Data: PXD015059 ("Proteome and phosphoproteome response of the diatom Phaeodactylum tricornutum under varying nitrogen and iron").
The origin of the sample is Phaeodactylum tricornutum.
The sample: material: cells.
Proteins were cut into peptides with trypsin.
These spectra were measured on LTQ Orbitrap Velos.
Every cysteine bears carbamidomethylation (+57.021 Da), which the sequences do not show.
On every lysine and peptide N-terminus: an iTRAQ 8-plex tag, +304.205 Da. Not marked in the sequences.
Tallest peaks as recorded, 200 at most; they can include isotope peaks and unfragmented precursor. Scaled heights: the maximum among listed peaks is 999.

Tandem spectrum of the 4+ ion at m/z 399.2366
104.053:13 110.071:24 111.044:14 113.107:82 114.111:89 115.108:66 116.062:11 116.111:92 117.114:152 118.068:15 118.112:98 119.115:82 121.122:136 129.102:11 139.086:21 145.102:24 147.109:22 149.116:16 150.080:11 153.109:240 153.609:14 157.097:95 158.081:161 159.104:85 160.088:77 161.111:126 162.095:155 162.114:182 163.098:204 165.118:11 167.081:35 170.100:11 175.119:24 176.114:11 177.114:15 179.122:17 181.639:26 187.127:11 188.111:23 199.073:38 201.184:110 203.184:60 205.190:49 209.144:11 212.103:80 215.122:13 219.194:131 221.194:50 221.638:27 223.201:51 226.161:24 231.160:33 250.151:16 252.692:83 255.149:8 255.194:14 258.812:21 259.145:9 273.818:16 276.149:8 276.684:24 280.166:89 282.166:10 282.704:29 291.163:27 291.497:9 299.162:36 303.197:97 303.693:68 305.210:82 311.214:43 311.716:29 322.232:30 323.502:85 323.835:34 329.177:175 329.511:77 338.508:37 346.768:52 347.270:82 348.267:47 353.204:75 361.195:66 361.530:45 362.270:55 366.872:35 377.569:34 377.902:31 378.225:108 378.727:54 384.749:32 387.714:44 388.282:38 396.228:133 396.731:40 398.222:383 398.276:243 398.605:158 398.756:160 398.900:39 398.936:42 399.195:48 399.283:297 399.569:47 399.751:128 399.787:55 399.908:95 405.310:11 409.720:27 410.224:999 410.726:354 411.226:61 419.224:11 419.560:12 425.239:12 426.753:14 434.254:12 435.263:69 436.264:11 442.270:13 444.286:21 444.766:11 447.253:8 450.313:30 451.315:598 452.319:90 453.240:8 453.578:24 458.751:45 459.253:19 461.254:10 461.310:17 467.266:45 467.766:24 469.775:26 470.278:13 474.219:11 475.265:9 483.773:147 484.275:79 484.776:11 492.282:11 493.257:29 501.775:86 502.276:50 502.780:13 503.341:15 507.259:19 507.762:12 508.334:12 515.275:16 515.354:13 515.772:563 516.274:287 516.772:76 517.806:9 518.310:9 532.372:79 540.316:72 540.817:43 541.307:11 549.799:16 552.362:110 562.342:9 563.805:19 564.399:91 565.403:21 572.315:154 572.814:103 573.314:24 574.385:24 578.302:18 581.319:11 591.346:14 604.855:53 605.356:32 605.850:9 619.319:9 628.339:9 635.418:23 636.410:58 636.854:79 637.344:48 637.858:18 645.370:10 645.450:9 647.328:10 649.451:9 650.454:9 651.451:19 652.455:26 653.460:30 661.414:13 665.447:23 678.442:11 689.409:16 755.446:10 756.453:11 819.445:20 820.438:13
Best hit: RPM(+15.99)NPNLK
Assignment confidence: 0.98
Other possibilities: none close
Formula: C55[13C]14H120N20[15N]2O18S | Calculated mass: 1592.9282 Da | Matched intensity: 37% | Bonds covered: 6 of 7 | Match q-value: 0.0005 | Taxon: Phaeodactylum tricornutum | Measured neutral mass: 1592.917 Da
Peaks accounted for:
410.224 b4++
451.315 y1
515.772 b6++
410.726 b4++ isotope
516.274 b6++ isotope
572.315 b7++
117.114 reporter
121.122 reporter
572.814 b7++ isotope
118.112 reporter
116.111 reporter
564.399 y2
452.319 y1 isotope
114.111 reporter
113.107 reporter
119.115 reporter
305.210 whole tag
516.772 b6++ 2nd isotope
353.204 b3++
115.108 reporter
411.226 b4++ 2nd isotope
458.751 b5++
231.160 b1++
282.704 y2++
573.314 b7++ 2nd isotope
226.161 y1++
565.403 y2 isotope
819.445 b4
459.253 b5++ isotope
507.259 b6-NH3++
563.805 b7-NH3++
461.310 b1
104.053 immonium M
661.414 y3-NH3
507.762 b6-NH3++ isotope
678.442 y3
755.446 b4-CH4SO